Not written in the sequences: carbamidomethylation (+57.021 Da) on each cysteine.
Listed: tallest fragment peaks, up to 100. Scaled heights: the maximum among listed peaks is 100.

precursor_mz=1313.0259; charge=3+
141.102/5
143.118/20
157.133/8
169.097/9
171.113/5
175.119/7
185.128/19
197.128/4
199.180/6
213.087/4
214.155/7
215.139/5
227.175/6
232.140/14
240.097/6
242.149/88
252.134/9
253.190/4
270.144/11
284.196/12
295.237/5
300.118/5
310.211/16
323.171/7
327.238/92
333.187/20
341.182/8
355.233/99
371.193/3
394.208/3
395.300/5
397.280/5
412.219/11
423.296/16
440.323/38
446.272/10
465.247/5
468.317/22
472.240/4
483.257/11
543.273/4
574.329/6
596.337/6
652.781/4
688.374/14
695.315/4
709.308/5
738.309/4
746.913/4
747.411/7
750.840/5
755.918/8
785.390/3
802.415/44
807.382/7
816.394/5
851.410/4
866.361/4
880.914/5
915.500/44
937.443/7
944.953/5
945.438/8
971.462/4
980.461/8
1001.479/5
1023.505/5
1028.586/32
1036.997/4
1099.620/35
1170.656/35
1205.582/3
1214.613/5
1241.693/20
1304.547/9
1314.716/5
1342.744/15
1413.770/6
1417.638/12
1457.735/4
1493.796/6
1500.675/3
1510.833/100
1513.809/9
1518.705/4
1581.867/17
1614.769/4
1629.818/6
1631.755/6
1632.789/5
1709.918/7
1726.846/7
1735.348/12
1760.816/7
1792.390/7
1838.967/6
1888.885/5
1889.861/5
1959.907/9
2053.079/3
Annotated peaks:
- 141.102: internal AP-CO
- 143.118: internal GI-CO
- 157.133: a_2
- 169.097: internal AP
- 171.113: internal GI
- 175.119: y_1
- 185.128: b_2
- 197.128: internal IT-H2O
- 199.180: internal IL-CO
- 213.087: internal PD
- 214.155: a_3
- 215.139: internal IT
- 227.175: internal IL
- 232.140: y_2
- 242.149: b_3
- 252.134: internal PAT-H2O
- 270.144: internal PAT
- 284.196: internal GIL
- 300.118: internal PDS
- 327.238: a_4
- 333.187: y_3
- 341.182: internal APAT
- 355.233: b_4
- 371.193: internal LEQ
- 412.219: internal PATAA
- 440.323: a_5
- 446.272: y_4
- 468.317: b_5
- 472.240: internal TLEQ
- 483.257: internal PATAAA
- 574.329: y_5
- 688.374: y_6
- 738.309: internal PDSFYQ
- 746.913: y_15-H2O^2
- 747.411: y_15-NH3^2
- 755.918: y_15^2
- 785.390: y_7-NH3
- 802.415: y_7
- 915.500: y_8
- 1028.586: y_9
- 1099.620: y_10
- 1170.656: y_11
- 1241.693: y_12
- 1342.744: y_13
- 1413.770: y_14
- 1493.796: y_15-NH3
- 1510.833: y_15
- 1581.867: y_16
- 1709.918: y_17
- 1726.846: y_32-NH3^2
- 1838.967: y_18
Peptide call: LAGILPDSFYQQATHEITLEQAPATAAALLNNQITGR
Reliability: confident
Elemental formula: C174H278N48O56
Calculated mass: 3936.0381 Da
Matched intensity: 77%
Bond coverage: 22 of 36
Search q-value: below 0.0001
Precursor neutral mass: 3936.056 Da

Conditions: Protein digestion was performed with trypsin. Run on Q Exactive, fragmented with HCD.